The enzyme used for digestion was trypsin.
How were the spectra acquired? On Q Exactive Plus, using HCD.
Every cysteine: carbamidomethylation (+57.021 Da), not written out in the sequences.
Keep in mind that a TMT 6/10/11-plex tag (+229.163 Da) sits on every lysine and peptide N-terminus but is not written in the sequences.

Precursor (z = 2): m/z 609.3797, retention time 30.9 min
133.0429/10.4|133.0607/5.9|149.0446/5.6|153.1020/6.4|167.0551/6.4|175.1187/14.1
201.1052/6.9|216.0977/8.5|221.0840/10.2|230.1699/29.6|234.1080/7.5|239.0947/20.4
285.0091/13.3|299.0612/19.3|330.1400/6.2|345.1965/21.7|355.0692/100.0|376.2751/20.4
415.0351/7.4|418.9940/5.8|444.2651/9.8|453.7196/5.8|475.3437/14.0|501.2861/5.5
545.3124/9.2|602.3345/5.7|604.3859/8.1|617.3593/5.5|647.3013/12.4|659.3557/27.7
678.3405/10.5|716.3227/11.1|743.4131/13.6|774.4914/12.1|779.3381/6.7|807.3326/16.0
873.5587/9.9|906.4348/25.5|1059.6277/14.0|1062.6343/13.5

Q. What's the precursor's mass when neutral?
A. 1216.745 Da, which is the difference m/z − 1.00728 multiplied by 2.

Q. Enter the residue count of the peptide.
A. The peptide has 7 residues.

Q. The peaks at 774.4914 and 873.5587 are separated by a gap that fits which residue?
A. The distance between the peaks is 99.0673, which fits the residue mass of valine (V), 99.0684.

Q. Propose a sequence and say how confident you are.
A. DVGLEVK, 0.99

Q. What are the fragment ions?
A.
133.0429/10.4 [n/a]|133.0607/5.9 [n/a]|149.0446/5.6 [n/a]|153.1020/6.4 [n/a]|167.0551/6.4 [n/a]|175.1187/14.1 [n/a]
201.1052/6.9 [n/a]|216.0977/8.5 [n/a]|221.0840/10.2 [n/a]|230.1699/29.6 [cleaved tag]|234.1080/7.5 [n/a]|239.0947/20.4 [n/a]
285.0091/13.3 [n/a]|299.0612/19.3 [n/a]|330.1400/6.2 [n/a]|345.1965/21.7 [b1]|355.0692/100.0 [n/a]|376.2751/20.4 [y1]
415.0351/7.4 [n/a]|418.9940/5.8 [n/a]|444.2651/9.8 [b2]|453.7196/5.8 [n/a]|475.3437/14.0 [y2]|501.2861/5.5 [b3]
545.3124/9.2 [n/a]|602.3345/5.7 [n/a]|604.3859/8.1 [y3]|617.3593/5.5 [n/a]|647.3013/12.4 [n/a]|659.3557/27.7 [n/a]
678.3405/10.5 [n/a]|716.3227/11.1 [n/a]|743.4131/13.6 [b5]|774.4914/12.1 [y5]|779.3381/6.7 [n/a]|807.3326/16.0 [n/a]
873.5587/9.9 [y6]|906.4348/25.5 [n/a]|1059.6277/14.0 [n/a]|1062.6343/13.5 [n/a]
Likely also present: ACGECIPMSELSSR/3 at m/z 609.29, with 175.1187 y1; 647.3013 b4; 678.3405 y6; 807.3326 b5; 906.4348 y8